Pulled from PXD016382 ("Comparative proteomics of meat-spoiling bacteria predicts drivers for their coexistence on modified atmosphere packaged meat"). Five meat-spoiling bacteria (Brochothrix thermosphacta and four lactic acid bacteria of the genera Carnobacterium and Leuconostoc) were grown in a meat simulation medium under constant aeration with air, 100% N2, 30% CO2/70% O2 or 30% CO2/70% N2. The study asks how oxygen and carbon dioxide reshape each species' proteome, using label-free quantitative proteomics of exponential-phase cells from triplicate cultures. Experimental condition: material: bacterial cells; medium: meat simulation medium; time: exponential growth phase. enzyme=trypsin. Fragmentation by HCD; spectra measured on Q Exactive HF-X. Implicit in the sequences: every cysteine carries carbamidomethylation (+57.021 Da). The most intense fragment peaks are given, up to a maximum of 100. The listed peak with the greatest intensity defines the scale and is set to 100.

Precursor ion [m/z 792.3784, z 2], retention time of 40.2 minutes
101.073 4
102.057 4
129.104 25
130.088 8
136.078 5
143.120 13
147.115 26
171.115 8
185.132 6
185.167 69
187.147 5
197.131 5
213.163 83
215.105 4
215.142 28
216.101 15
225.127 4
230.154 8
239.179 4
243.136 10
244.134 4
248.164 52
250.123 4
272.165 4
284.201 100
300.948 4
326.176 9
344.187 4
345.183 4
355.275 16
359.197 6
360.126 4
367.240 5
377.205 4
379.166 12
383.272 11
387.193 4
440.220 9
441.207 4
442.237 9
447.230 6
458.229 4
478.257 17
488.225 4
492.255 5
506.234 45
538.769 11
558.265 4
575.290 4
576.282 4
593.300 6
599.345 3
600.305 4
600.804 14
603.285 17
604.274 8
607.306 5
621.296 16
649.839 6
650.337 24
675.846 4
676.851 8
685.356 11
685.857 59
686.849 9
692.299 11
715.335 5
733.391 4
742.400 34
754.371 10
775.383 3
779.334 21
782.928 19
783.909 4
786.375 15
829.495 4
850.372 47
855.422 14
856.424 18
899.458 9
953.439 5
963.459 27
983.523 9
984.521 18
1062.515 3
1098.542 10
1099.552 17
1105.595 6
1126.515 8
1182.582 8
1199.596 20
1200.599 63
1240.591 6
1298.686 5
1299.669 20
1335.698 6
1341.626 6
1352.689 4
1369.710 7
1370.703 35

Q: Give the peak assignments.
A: 147.12 -> y1 +K, 506.23 -> y4 +PM[+15.9949]D, 692.30 -> y6 +GE, 779.33 -> y7 +S, 850.37 -> y8 +A, 963.46 -> y9 +I, 1126.52 -> y10 +Y, 1341.63 -> y12 +TN, 243.14 -> b2 +EI, 344.19 -> b3 +T, 458.23 -> b4 +N, 621.30 -> b5 +Y, 129.10 -> y1-H2O, 130.09 -> y1-NH3, 244.13 -> y2-H2O, 345.18 -> y3-CH4SO, 442.24 -> y4-CH4SO, 488.23 -> y4-H2O, 715.34 -> y7-CH4SO, 786.38 -> y8-CH4SO, 899.46 -> y9-CH4SO, 225.13 -> b2-H2O, 326.18 -> b3-H2O, 440.22 -> b4-H2O, 441.21 -> b4-NH3, 603.29 -> b5-H2O, 604.27 -> b5-NH3, 102.06 -> a1, 215.14 -> a2, 593.30 -> a5, 216.10 -> internal ASG, 272.17 -> internal IAS, 360.13 -> internal PM[+15.9949]D, 379.17 -> internal TNY, 492.26 -> internal ITNY, 136.08 -> Y immonium

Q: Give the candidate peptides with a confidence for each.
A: EITNYIASGEPM[+15.9949]DK
Estimated probability: 99%
Could also be: none
Probable second peptide in the scan: VLAVTDKTFETETK [z=2] - 213.16 -> b2, 248.16 -> y2, 284.20 -> b3, 377.21 -> y3, 383.27 -> b4, 478.26 -> y4, 599.35 -> b6, 754.37 -> y6, 855.42 -> y7, 983.52 -> y8, 1098.54 -> y9, 1199.60 -> y10, 1369.71 -> y12